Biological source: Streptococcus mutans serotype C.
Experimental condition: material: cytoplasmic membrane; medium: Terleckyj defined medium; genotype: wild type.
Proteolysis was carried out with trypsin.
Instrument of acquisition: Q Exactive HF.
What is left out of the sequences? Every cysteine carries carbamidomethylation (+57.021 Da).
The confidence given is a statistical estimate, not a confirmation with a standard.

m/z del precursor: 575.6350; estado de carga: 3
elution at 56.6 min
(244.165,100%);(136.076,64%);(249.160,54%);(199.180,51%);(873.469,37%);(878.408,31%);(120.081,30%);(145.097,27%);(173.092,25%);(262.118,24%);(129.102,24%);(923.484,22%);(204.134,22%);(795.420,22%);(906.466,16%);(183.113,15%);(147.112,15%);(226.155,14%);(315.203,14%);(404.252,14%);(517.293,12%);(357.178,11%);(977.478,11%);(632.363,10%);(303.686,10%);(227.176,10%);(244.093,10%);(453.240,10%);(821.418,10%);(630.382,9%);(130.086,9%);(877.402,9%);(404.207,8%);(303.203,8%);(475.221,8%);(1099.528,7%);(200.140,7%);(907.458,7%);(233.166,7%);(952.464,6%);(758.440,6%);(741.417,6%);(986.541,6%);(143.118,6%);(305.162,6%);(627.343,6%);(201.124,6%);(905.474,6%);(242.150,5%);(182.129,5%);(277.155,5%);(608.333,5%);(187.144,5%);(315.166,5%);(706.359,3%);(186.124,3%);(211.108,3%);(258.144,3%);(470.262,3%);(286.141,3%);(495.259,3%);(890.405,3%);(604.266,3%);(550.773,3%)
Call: QVDGIIFMGHHLTEK
Certainty: 90%
Runners-up: nothing close
Backbone bonds with an ion: 5 of 14; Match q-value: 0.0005
Matched peaks: {"imm. F": 120.081, "y1-H2O": 129.102, "y1-NH3": 130.086, "y1": 147.112, "a2": 200.140, "b2-NH3": 211.108, "y2-H2O": 258.144, "a3": 315.166, "b5-H2O": 495.259, "b6-H2O": 608.333, "y5": 627.343, "y7": 821.418, "y8": 952.464, "y9": 1099.528}
Probably co-isolated: YIDQLLAEGK (2+), giving y2 204.134, b2 277.155, y5 517.293, y6 630.382, y7 758.440, y8 873.469, y9 986.541